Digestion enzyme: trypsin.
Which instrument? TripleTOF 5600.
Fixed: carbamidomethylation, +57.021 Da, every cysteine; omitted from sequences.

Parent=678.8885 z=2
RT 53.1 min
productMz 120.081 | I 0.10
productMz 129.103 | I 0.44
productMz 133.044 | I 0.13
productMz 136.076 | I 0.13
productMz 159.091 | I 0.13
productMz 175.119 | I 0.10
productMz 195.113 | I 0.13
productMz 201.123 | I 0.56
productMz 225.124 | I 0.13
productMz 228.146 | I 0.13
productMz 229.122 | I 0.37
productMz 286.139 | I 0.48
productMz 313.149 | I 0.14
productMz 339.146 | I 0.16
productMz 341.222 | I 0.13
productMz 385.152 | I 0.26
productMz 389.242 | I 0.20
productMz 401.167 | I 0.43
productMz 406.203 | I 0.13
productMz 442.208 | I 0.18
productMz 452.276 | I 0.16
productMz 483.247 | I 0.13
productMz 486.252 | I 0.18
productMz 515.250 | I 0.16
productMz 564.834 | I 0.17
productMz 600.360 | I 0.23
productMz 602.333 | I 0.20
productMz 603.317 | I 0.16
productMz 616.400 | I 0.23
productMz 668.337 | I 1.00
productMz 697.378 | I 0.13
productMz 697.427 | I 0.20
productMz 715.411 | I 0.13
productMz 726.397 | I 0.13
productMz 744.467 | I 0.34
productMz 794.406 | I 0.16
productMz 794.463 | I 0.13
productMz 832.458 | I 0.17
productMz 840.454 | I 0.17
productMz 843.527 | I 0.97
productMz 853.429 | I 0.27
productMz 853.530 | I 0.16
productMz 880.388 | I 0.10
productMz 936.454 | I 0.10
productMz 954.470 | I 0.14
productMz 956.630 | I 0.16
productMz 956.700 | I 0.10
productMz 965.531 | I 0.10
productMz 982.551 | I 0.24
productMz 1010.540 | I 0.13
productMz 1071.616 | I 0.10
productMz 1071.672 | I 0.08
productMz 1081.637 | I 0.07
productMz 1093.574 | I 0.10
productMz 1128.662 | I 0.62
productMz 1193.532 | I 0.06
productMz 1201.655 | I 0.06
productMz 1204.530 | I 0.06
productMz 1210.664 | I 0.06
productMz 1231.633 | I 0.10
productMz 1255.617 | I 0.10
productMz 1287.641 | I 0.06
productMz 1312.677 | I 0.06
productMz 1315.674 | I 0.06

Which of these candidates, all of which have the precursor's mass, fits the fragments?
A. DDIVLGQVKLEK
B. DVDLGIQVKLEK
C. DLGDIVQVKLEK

C, namely DLGDIVQVKLEK.

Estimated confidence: 99%
Explained peaks:
- y1-H2O, 129.103
- a2, 201.123
- b2, 229.122
- b3, 286.139
- y3, 389.242
- b4, 401.167
- y10++, 564.834
- y5, 616.400
- y6, 744.467
- b8, 840.454
- y7, 843.527
- y8, 956.630
- b10, 1081.637
- y10, 1128.662
- b11, 1210.664